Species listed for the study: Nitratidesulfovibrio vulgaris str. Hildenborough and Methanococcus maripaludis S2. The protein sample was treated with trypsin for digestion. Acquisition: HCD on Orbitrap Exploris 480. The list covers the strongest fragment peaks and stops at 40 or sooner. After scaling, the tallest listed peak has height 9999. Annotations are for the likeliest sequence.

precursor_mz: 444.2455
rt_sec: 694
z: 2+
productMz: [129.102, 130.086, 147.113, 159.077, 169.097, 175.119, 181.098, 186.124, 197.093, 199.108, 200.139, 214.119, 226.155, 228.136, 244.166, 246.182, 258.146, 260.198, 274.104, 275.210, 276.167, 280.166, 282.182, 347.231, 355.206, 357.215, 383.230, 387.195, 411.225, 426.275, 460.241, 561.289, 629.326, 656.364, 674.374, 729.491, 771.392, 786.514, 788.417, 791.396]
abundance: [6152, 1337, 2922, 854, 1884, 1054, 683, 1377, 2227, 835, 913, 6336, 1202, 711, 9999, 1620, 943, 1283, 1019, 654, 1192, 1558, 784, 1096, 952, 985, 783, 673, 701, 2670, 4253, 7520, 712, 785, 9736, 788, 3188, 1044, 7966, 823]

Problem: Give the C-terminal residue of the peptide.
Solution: Lysine (K).

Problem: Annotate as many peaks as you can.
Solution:
y1 +K 147.113
y2 +P 244.166
y4 +SE 460.241
y5 +T 561.289
y6 +L 674.374
y7 +N 788.417
b2 +VN 214.119
y1-H2O 129.102
y1-NH3 130.086
y2-H2O 226.155
y6-H2O 656.364
y7-NH3 771.392
b2-NH3 197.093
b4-NH3 411.225
a2 186.124
NL-CO internal 200.139
NL internal 228.136

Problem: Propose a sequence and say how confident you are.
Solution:
1) VNLTSEPK, 99%

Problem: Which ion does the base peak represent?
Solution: Peak m/z 244.166 -> y2: the last 2 residues (PK), charge 1+.